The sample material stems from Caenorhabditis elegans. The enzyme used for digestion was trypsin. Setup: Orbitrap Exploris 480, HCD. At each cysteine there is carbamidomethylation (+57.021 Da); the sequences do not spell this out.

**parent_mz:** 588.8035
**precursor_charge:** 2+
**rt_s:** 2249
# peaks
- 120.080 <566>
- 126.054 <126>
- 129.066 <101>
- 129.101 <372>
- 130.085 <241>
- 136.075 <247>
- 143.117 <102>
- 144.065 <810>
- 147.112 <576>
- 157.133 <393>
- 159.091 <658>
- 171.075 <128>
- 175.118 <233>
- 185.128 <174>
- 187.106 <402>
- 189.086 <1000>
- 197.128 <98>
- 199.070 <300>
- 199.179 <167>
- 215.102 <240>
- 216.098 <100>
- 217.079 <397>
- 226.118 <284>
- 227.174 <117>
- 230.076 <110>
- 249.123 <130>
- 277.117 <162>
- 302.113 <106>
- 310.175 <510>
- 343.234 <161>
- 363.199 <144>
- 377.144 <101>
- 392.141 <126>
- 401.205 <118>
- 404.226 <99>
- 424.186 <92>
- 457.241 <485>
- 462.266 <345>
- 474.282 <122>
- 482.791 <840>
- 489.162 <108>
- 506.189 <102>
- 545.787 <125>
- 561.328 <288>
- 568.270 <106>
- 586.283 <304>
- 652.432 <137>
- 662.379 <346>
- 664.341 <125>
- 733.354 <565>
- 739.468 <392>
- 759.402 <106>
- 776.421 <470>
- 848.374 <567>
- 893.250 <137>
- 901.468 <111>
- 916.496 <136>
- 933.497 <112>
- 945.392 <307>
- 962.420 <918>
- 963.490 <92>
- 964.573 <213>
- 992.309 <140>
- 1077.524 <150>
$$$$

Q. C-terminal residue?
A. R = arginine.

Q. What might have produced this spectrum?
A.
#1 VDWNTVVSTR, firm, 99%

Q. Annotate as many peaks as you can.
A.
y1	175.118
y3	363.199
y4	462.266
y5	561.328
y6	662.379
y7	776.421
y9	1077.524
b2	215.102
y7-NH3	759.402
a2	187.106
immonium W	159.091

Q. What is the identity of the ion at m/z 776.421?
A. m/z 776.421 is y7: the last 7 residues (NTVVSTR), charge 1+.

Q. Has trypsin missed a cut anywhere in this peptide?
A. It has none.